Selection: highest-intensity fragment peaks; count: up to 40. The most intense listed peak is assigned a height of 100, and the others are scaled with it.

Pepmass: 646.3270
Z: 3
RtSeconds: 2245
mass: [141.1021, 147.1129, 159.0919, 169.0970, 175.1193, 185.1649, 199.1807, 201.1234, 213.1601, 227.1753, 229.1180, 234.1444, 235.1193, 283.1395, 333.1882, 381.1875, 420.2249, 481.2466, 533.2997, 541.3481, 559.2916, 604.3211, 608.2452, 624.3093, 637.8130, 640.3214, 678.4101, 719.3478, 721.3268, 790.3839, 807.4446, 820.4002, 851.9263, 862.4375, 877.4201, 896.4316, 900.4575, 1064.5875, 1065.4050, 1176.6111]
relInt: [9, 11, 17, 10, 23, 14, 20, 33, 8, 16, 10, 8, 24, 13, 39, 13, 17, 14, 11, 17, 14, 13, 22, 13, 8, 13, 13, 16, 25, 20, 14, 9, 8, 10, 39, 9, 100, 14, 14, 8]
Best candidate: HPTRPGDVTVGVLC[Carbamidomethyl]DGTR
Confidence: high
Mods: carbamidomethylation on C14
Formula: C80H133N27O27S
Theoretical neutral mass: 1935.9585 Da
Explained intensity: 59%
Cleavages seen: 10 of 17
Organism: Myxococcus xanthus
Precursor neutral mass: 1935.959 Da
Stretches of unproven order: T3-D7, V8-T9, C14-D15, G16-T17
Labelled peaks:
175.12 y1
185.16 internal-VL-CO
201.12 internal-VT
213.16 internal-VL
235.12 b2
333.19 y3
381.19 b7^2
481.25 b9^2
559.29 b11^2
608.25 y5
624.31 internal-PTRPGD
640.32 p-H2O^3
721.33 y6
820.40 y7
851.93 y16^2
877.42 y8
900.46 y17^2
1176.61 y11

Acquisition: The sample under study is from Myxococcus xanthus DK 1622. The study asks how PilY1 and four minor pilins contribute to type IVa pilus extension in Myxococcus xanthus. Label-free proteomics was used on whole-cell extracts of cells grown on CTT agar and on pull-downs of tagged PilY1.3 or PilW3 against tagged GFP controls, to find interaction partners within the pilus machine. Recorded for this sample: strain: DK1622 derivative. Enzyme used for proteolysis: trypsin. Instrument for these spectra: Q Exactive.